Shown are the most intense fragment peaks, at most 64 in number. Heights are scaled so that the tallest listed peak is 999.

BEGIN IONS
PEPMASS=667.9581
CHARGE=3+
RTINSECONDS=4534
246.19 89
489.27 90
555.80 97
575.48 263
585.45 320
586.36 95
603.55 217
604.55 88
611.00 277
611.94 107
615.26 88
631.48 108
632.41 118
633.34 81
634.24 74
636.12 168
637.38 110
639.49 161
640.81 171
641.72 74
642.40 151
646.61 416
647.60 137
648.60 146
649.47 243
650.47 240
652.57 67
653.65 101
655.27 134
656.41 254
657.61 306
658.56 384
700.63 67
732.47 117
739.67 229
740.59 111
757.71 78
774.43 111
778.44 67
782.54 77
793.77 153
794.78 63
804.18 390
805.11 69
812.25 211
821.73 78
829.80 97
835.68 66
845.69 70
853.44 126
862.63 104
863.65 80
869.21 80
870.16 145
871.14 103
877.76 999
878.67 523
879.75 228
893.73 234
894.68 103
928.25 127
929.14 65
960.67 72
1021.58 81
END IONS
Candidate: FTFEE(cam)AAKEC(cam)ENQDAR
P(correct): 0.70
Other candidates: FTFE(cam)EAAKEC(cam)ENQDAR 0.20
The fragments leave the site open.
From protein: Versican core protein (VCAN, P13611) | Protein positions: 261-276 | Taxon: Homo sapiens
What each peak is, assuming the first: 877.76: y14^2, 646.61: y11^2, 804.18: y13^2, 585.45: y14^3, 611.00: y10^2, 575.48: y9^2, 739.67: y12^2, 636.12: b10^2, 928.25: y15^2, 853.44: b7, 732.47: y6, 555.80: b9^2, 489.27: y4, 246.19: y2, 1021.58: y8, 757.71: b12^2, 821.73: b13^2, 782.54: b6, 700.63: b11^2

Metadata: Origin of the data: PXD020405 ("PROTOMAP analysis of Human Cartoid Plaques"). Biological source: Homo sapiens. Conditions of this sample: material: carotid atherosclerotic plaque tissue; clinical group: carotid atherosclerosis; method: SDS-PAGE in-gel tryptic digest, label-free LC-MS/MS; fraction: gel band 1. The digesting enzyme was trypsin. Precursor fragmentation: CID. Fragment masses are of low resolution, good to about 0.5 m/z.